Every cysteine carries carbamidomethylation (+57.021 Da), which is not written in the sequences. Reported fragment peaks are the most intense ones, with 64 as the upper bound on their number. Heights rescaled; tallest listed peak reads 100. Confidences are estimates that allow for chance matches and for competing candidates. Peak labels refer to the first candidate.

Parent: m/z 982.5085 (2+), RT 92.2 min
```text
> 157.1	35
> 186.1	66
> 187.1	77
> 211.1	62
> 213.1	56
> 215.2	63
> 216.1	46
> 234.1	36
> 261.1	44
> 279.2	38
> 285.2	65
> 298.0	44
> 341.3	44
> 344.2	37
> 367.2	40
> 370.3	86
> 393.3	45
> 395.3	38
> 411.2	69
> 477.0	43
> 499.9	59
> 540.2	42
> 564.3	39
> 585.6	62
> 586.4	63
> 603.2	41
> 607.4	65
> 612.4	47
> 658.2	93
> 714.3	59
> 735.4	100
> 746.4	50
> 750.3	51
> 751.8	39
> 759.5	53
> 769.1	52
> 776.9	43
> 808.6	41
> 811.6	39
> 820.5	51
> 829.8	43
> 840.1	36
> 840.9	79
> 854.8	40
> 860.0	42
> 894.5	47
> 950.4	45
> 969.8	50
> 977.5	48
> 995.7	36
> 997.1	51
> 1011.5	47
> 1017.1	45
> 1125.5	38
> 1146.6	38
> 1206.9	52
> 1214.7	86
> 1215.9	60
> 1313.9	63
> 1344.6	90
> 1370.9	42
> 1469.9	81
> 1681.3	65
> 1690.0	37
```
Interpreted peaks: y12 = 1214.7 | y13 +V = 1313.9 | y14 +G = 1370.9 | y15 +V = 1469.9 | y15++ = 735.4 | b2 +GQ = 186.1 | b3 +V = 285.2 | y12 isotope = 1215.9
Best match: GQVPIVGVGGVFSAEDAYAK (prob. 90%)
Modifications: none
Elemental formula: C89H138N22O28
Error: -1.3 ppm
Explained intensity: 17%
Source protein: Dihydroorotate dehydrogenase (quinone) (pyrD, Q9RX14)
Position in protein: 302-321
Protein's organism: Deinococcus radiodurans
Measured neutral mass: 1963.002 Da
Order not fixed by the main ion series: G1-Q2, P4-I5, G9-K20

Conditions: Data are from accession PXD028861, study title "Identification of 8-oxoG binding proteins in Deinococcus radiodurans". Sampled organism(s): Deinococcus radiodurans R1 = ATCC 13939 = DSM 20539. Experimental condition: strain: R1 (ATCC 13939); material: whole-cell lysate; genotype: wild type; treatment: 8-oxoG-modified RNA bait; medium: TGY; time: harvested at OD600 0.8; extract: RNA affinity pull-down eluate. The proteins underwent trypsin digestion. Method used for fragmentation: HCD. Fragments were measured at unit resolution, so match them within 0.5 m/z.